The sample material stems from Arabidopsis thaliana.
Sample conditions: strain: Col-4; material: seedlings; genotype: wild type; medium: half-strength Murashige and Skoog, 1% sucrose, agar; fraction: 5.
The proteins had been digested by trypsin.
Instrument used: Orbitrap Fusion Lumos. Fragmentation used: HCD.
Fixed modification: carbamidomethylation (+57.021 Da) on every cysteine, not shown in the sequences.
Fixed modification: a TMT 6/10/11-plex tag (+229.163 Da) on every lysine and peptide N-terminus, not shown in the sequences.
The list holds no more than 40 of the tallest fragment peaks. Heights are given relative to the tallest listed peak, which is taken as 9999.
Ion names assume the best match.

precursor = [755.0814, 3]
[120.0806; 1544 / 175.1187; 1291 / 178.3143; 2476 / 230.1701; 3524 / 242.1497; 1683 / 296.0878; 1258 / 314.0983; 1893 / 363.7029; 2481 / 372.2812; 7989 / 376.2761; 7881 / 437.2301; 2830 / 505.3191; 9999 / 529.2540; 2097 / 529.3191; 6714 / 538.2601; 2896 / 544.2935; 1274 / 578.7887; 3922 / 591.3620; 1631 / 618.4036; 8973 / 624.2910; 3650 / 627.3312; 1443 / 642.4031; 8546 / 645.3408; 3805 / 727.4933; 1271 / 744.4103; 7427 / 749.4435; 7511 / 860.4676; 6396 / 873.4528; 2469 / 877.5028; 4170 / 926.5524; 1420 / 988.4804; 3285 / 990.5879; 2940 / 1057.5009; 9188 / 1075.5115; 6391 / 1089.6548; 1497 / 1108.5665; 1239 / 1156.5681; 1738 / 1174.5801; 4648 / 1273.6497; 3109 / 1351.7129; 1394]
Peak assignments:
y1 +K: 376.2761
y2 +E: 505.3191
y3 +I: 618.4036
y4 +M: 749.4435
y5 +Q: 877.5028
y6 +L: 990.5879
y7 +V: 1089.6548
y13²⁺: 860.4676
b3 +ENA: 544.2935
b4 +T: 645.3408
b5 +V: 744.4103
b6 +E: 873.4528
b7 +D: 988.4804
b8 +S: 1075.5115
b9 +V: 1174.5801
b10 +V: 1273.6497
b4-H2O: 627.3312
b8-H2O: 1057.5009
b9-H2O: 1156.5681
int. LQ: 242.1497
whole tag: 230.1701
Best hit: ENATVEDSVVLQMIEK (high)
Elemental formula: C92[13C]8H169N21[15N]2O33S; Monoisotopic mass: 2262.2183 Da; Precursor error: +1.8 ppm; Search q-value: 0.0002; Neutral mass: 2262.222 Da; Residues the ladder does not order: E1-A3